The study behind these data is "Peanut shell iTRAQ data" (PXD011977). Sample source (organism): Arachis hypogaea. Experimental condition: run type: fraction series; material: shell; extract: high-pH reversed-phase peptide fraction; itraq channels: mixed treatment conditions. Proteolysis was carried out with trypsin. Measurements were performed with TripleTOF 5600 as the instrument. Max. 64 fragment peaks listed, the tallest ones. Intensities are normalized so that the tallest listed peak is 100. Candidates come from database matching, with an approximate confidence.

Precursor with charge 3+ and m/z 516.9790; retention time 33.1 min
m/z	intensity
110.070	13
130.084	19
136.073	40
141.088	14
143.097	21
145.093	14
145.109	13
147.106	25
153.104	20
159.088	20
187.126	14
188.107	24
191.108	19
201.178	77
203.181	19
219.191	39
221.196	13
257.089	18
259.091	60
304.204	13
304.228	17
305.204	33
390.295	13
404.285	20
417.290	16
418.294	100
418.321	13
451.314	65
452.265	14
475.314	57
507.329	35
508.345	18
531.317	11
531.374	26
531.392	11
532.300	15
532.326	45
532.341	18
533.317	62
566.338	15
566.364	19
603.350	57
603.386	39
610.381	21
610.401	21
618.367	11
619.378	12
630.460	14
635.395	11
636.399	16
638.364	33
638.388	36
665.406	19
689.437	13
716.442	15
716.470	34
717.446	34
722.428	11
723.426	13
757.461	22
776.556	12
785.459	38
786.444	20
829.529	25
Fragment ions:
451.314: y1
566.338: y2
665.406: y3
418.294: b1
475.314: b2
638.388: b3
390.295: a1
610.381: a3
136.073: immonium Y
Candidate: [+304.2054]-LGYFVVDK[+304.2054] (firm, 99%)
Modifications: an iTRAQ 8-plex tag on the N-terminus and an iTRAQ 8-plex tag on K8 | Formula: C60[13C]14H117N15[15N]2O18 | Theoretical neutral mass: 1547.9173 Da | Precursor mass error: -1.4 ppm | Intensity explained: 22% | Residues the ladder does not order: F4-V5